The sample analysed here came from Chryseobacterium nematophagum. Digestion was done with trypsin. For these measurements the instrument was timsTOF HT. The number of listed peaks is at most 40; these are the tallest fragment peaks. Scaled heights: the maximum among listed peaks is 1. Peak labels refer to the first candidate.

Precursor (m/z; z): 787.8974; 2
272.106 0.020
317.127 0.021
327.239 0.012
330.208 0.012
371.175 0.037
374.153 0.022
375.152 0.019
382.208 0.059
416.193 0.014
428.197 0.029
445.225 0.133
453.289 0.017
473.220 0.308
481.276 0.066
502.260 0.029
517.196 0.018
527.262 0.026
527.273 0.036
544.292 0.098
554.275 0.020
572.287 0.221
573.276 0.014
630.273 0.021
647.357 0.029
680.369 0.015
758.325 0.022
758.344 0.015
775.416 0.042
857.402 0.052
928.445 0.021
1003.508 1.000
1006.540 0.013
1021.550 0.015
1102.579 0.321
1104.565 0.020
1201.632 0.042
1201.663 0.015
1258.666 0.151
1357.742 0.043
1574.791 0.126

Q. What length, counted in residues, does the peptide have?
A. 14 amino acid residues.

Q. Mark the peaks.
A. 317.127 b3, 374.153 b4, 445.225 y7-NH3++, 473.220 b5, 502.260 y8++, 544.292 a6, 554.275 b6-H2O, 572.287 b6, 630.273 int PMQC(+57.02)L, 647.357 y5, 775.416 y6, 928.445 b9, 1003.508 y8, 1102.579 y9, 1201.632 y10, 1258.666 y11, 1357.742 y12, 1574.791 precursor

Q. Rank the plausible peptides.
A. GC(+57.02)VGVVPMQC(+57.02)LQVK, secure, 99%

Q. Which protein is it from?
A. DUF4377 domain-containing protein (D1631_09480, A0A3M7TF52), residues 50 to 63 (not unique: other genes encoding it, 1).